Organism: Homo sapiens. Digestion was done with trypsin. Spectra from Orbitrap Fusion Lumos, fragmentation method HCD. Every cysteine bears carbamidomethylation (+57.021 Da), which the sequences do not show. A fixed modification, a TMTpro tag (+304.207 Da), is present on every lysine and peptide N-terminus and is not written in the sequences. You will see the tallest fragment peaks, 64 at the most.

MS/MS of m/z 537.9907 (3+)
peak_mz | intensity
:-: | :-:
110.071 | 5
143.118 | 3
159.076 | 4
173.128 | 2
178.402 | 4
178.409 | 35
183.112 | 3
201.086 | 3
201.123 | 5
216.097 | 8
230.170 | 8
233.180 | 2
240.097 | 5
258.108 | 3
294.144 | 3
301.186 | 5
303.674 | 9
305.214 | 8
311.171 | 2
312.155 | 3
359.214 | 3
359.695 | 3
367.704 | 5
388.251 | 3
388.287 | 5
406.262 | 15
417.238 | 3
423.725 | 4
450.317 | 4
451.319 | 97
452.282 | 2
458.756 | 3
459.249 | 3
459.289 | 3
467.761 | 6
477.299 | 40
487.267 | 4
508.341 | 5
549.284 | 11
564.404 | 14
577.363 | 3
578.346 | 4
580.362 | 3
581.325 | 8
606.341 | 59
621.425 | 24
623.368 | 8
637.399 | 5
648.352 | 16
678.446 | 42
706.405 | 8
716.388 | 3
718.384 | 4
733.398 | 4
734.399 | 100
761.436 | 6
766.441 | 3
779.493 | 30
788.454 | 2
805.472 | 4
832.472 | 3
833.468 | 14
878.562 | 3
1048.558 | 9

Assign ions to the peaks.
451.319,y1
564.404,y2
678.446,y3
805.472,b5
1048.558,b7
788.454,b5-NH3
305.214,cleaved tag

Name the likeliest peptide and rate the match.
1. QVTTAENLK (confidence 95%)